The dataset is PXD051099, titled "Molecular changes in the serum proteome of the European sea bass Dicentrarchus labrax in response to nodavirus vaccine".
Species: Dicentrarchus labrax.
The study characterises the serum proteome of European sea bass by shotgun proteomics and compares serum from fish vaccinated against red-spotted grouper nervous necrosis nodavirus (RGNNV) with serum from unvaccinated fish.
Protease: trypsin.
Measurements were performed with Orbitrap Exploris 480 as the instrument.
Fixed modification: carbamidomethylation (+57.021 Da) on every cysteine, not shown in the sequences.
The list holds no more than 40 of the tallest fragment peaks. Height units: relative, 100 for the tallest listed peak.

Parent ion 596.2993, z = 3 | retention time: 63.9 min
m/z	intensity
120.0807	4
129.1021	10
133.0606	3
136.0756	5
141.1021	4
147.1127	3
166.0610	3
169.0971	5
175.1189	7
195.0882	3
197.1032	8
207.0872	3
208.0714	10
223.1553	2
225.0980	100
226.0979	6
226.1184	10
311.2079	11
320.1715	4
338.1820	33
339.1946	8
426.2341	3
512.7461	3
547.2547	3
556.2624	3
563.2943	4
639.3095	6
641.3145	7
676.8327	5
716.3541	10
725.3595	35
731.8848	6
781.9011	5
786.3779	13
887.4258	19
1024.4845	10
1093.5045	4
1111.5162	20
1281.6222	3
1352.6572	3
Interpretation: SHIPAGISHTFSFTER
How sure: almost certain, 99%
Mass error: -2.1 ppm
Bonds covered: 11 of 15
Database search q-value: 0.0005
Species: Dicentrarchus labrax
Precursor neutral mass: 1785.876 Da
Peptide ends: one end was not made by the enzyme
Residues the ladder does not order: S1-H2, S12-E15
Peak assignments: 120.0807 -> imm(F), 141.1021 -> internal PA-28, 169.0971 -> internal PA, 175.1189 -> y1, 197.1032 -> a2, 207.0872 -> b2-18, 225.0980 -> b2, 226.1184 -> internal PAG, 320.1715 -> b3-18, 338.1820 -> b3, 426.2341 -> internal PAGIS, 512.7461 -> y8^2+, 547.2547 -> y9-18^2+, 556.2624 -> y9^2+, 563.2943 -> b6, 639.3095 -> y5, 641.3145 -> y11^2+, 676.8327 -> y12^2+, 716.3541 -> y13-18^2+, 725.3595 -> y13^2+, 781.9011 -> y14^2+, 786.3779 -> y6, 887.4258 -> y7, 1024.4845 -> y8, 1093.5045 -> y9-18, 1111.5162 -> y9, 1281.6222 -> y11, 1352.6572 -> y12